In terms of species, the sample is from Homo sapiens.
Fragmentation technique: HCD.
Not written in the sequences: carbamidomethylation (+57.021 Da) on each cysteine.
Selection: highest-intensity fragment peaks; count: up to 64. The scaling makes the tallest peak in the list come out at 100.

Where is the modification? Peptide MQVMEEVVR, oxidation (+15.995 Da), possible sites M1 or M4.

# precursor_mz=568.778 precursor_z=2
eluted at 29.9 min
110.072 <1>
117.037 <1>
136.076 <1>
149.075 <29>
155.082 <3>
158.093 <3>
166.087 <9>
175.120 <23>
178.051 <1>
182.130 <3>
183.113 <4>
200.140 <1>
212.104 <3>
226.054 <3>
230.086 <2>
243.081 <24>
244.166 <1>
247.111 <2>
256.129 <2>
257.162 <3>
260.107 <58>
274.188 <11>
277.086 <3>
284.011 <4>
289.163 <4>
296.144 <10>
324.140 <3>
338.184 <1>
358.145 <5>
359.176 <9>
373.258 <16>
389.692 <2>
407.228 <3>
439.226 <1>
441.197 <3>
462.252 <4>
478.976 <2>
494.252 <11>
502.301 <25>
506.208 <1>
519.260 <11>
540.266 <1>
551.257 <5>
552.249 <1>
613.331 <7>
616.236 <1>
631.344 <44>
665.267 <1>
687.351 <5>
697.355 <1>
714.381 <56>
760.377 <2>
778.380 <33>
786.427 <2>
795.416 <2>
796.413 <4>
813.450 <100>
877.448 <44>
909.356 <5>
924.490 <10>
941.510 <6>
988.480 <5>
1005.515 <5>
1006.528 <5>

Modification site M4, peptide MQVM[Oxidation]EEVVR. Ion(s) b2 at 260.107, y6 at 778.380 and y7 at 877.448: match for M4, no match for M1.

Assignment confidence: high, 99%
Explained peaks: {"y1-NH3": 158.093, "y1": 175.120, "b2-NH3": 243.081, "internal VM[Oxidation]": 247.111, "y2-NH3": 257.162, "b2": 260.107, "y2": 274.188, "internal M[Oxidation]E": 277.086, "b3": 359.176, "y3": 373.258, "y6^2": 389.692, "y7-CH4SO^2": 407.228, "y7^2": 439.226, "y8-H2O^2": 494.252, "y4": 502.301, "b4": 506.208, "y5-H2O": 613.331, "y5": 631.344, "y6-CH4SO": 714.381, "y6": 778.380, "y7-CH4SO": 813.450, "y7": 877.448, "y8-CH4SO": 941.510, "y8-NH3": 988.480, "y8": 1005.515}